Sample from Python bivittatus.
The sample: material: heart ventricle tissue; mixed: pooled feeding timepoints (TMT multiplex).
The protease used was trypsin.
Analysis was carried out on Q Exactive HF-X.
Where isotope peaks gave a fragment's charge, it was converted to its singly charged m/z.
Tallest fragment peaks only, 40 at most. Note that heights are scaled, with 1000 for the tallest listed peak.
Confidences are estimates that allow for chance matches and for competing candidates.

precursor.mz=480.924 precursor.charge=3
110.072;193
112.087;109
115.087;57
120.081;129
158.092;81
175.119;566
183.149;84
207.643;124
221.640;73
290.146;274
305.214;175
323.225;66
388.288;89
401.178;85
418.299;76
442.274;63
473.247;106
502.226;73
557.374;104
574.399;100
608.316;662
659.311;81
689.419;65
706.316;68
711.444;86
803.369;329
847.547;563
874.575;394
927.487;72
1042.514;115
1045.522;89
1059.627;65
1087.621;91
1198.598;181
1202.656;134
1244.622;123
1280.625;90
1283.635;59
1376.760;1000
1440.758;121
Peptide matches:
#1 [TMTpro]-LRPGFM[Oxidation]EDR, 0.99
Mods: a TMTpro tag on the N-terminus and oxidation on M6
Formula: C56[13C]7H102N16[15N]2O18S
Source protein: DBIRD complex subunit ZNF326 (ZNF326, A0A9F2N5L3)
Residues: 119-127
Observed mass: 1439.750 Da
Residues the ladder does not order: P3-E7
Marked peaks: imm. R-NH3 112.09, imm. F 120.08, y1-NH3+ 158.09, y1+ 175.12, y2+ 290.15, intact tag 305.21, y3-H2O+ 401.18, b1+ 418.30, y4-CH4SO+ 502.23, b2-NH3+ 557.37, b2+ 574.40, y6-CH4SO+ 706.32, b4-NH3+ 711.44, y7-CH4SO+ 803.37, b7-CH4SO+ 1087.62, b8-CH4SO+ 1202.66, parent+ 1440.76